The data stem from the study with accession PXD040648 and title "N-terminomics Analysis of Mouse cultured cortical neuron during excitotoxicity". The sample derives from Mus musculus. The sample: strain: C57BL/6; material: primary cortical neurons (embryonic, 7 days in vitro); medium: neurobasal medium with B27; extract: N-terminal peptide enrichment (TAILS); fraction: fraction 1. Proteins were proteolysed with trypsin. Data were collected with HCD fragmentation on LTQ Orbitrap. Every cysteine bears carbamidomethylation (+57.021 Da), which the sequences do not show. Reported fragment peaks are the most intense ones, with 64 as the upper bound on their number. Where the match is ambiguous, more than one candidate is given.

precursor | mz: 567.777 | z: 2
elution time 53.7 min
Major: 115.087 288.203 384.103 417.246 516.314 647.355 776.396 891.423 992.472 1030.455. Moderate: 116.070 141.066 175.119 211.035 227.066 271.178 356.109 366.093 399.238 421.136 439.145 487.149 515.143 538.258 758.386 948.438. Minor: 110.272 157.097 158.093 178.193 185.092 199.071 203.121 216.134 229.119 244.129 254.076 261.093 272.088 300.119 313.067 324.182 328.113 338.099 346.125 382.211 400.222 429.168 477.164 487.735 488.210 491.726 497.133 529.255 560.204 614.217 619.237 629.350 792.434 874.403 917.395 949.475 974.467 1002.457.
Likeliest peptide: (me2)-NTDEMVELR
Match confidence: 90%
Calculated monoisotopic mass: 1133.5387 Da
Share of listed intensity explained: 69%
Cleavages seen: 8 of 8
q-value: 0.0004
Order taken from the database: none
Fragment assignments: a1 (115.087), y1-NH3 (158.093), y1 (175.119), a2 (216.134), VE internal (229.119), b2 (244.129), EM internal (261.093), y2-NH3 (271.178), y2 (288.203), y5 2+ (324.182), TDE-H2O internal (328.113), TDE internal (346.125), y3-H2O (399.238), y3-NH3 (400.222), y3 (417.246), TDEM internal (477.164), y8-H2O 2+ (487.735), y4 (516.314), b5 (619.237), y5-H2O (629.350), y5 (647.355), y6-H2O (758.386), y6 (776.396), y7-NH3 (874.403), y7 (891.423), y8-H2O (974.467), y8 (992.472)